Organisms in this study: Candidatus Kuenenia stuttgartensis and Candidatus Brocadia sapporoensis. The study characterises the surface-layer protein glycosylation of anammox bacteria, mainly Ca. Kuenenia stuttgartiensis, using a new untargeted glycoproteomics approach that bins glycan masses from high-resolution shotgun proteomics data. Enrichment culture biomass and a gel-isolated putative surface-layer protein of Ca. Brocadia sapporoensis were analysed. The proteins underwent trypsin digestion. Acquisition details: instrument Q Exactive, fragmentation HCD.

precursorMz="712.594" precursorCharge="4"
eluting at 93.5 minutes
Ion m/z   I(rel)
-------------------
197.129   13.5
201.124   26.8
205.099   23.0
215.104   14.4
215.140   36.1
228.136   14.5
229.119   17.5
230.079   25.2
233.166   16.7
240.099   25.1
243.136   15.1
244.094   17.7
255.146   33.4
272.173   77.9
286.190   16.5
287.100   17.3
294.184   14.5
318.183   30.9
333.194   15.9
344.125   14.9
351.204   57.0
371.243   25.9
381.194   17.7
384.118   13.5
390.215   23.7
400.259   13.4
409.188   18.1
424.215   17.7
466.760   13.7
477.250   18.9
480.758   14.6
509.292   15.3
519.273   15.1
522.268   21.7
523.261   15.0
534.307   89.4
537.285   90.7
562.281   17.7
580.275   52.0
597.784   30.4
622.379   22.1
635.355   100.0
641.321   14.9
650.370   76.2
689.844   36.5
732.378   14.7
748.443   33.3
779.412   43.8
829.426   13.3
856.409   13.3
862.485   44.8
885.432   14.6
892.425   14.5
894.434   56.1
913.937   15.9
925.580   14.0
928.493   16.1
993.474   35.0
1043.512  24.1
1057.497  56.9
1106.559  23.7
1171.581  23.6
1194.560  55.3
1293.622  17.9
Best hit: KGFGFIEQDGGGDVFVHYSNIGGDGFK, 99%
Bond coverage: 13 of 26; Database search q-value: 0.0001; Measured neutral mass: 2846.347 Da
Peak identities: 228.14 internal IGG, 230.08 internal DGG, 287.10 internal DGGG, 294.18 y2, 318.18 internal GFI, 333.19 b3, 351.20 y3, 390.22 b4, 409.19 internal GFGF, 509.29 a5, 519.27 b5-H2O, 537.29 b5, 580.28 y6, 597.78 y11^2, 650.37 b6, 779.41 b7, 856.41 y16^2, 894.43 y9, 1057.50 y10, 1194.56 y11, 1293.62 y12